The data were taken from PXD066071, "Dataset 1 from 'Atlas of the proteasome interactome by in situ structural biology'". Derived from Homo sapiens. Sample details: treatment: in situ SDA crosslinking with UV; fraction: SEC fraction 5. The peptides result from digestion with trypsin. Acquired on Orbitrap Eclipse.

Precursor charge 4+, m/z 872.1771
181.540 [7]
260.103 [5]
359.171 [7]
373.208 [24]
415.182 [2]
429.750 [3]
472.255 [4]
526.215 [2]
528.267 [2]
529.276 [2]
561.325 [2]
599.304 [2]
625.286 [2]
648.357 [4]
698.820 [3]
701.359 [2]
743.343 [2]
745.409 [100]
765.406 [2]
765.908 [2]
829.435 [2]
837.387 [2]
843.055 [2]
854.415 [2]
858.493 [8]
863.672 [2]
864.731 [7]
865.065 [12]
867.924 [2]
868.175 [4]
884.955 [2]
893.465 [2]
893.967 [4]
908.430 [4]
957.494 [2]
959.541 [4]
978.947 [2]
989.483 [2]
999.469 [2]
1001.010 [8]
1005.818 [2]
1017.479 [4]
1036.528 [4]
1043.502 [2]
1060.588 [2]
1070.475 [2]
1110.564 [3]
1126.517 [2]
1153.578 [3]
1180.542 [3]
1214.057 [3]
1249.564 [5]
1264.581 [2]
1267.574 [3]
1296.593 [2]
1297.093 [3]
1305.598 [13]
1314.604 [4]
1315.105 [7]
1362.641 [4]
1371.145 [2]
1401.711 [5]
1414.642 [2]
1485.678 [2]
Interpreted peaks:
561.325,y5
648.357,y6
745.409,y7
373.208,y7^2
858.493,y8
429.750,y8^2
959.541,y9
1060.588,y10
1401.711,y13
701.359,y13^2
765.406,y14^2
829.435,y15^2
893.465,y16^2
957.494,y17^2
1001.010,y18^2
1036.528,y19^2
1153.578,y21^2
260.103,b2
359.171,b3
472.255,b4
529.276,b5
854.415,b8
1017.479,b9
1180.542,b10
1267.574,b11
1414.642,b12
1485.678,b13
1314.604,b23^2
1371.145,b24^2
884.955,y16-NH3^2
837.387,b8-NH3
999.469,b9-H2O
1249.564,b11-H2O
1305.598,b23-H2O^2
1362.641,b24-NH3^2
989.483,a9
867.924,precursor-NH3^4
415.182,int(PSTE)
528.267,int(PSTEL)
599.304,int(PSTELA)
765.908,y14^2 isotope
868.175,precursor-NH3^4 isotope
893.967,y16^2 isotope
1315.105,b23^2 isotope
Peptide call: GW(ox)VLGPNNYYSFASQQQKPEDTTIPSTELAK
Confidence: medium